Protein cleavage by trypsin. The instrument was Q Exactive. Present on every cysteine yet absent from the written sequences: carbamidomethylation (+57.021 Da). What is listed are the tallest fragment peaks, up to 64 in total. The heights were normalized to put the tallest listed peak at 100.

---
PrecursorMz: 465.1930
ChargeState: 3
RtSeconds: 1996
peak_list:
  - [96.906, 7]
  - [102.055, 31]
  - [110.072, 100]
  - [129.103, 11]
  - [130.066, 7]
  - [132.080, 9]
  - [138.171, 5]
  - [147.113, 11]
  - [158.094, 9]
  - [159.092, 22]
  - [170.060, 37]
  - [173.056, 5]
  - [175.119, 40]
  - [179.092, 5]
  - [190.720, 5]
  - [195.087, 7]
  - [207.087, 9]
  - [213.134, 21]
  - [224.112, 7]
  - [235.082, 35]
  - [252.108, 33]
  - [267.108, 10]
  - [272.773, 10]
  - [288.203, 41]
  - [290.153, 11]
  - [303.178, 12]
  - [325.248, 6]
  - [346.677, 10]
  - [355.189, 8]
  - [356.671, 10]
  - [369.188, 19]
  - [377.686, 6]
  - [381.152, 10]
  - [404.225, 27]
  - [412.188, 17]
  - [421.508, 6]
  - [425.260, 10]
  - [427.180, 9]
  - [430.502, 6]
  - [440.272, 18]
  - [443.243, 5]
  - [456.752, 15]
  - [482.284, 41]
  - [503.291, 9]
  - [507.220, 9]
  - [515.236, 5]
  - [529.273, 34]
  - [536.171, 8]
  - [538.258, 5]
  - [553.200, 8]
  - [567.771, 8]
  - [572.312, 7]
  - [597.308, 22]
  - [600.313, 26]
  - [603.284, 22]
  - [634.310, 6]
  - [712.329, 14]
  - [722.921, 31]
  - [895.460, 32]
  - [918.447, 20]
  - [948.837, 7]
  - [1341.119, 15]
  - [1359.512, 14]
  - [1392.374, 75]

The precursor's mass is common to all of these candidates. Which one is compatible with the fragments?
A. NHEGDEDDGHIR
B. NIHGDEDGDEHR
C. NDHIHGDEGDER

Candidate A.

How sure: 90%
Peak labels: 102.055 (immonium E) | 110.072 (immonium H) | 158.094 (y1-NH3) | 173.056 (internal-GD) | 175.119 (y1) | 195.087 (internal-GH) | 213.134 (y3++) | 224.112 (a2) | 235.082 (b2-NH3) | 252.108 (b2) | 267.108 (internal-HE) | 288.203 (y2) | 290.153 (y5-H2O++) | 356.671 (y6++) | 381.152 (b3) | 412.188 (y7-H2O++) | 425.260 (y3) | 427.180 (y11+++) | 482.284 (y4) | 507.220 (y9++) | 536.171 (b5-NH3) | 553.200 (b5) | 597.308 (y5) | 712.329 (y6)